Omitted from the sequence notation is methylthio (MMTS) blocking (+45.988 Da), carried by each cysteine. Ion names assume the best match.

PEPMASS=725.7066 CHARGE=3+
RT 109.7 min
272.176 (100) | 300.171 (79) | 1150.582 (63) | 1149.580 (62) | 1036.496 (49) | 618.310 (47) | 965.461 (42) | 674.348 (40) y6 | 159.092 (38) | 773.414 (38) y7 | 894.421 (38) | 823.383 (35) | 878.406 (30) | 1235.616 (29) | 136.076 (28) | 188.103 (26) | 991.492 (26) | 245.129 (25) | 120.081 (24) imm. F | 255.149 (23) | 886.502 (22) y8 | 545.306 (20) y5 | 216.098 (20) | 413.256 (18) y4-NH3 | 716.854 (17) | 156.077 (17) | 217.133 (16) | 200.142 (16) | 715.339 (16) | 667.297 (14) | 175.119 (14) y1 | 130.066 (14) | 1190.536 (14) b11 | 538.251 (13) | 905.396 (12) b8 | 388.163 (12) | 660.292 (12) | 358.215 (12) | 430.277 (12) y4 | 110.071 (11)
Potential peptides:
- VVNDDFSQVADVLVEDGVVR (0.90)
Mods: none; Chemical formula: C94H151N25O34; Theoretical neutral mass: 2174.0855 Da; Error: +5.7 ppm; Explained intensity: 19%; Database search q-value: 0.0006; Protein: Dihydropyrimidinase (Dpys, Q63150); Residues: 14-33; Organism: Rattus norvegicus; Neutral mass: 2174.098 Da; Residues whose order the peaks leave open: V1-Q8, V9-D11, G17-V19
Likely also present: WLLAAAGVEFDEK [z=2] - b2 300.17, y4 538.25, y5 667.30, y7 823.38, y8 894.42, y9 965.46, y10 1036.50, y11 1149.58

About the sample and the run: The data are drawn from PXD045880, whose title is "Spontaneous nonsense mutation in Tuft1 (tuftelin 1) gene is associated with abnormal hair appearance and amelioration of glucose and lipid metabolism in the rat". Source organism: Rattus norvegicus. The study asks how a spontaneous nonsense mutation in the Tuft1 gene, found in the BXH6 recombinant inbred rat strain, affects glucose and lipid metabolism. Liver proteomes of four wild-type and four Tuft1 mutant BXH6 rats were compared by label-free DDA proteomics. Experimental condition: strain: BXH6 recombinant inbred; material: liver; genotype: wild type. Digestion protease: trypsin. The mass spectrometer used was Orbitrap Exploris 480, with HCD as the fragmentation method.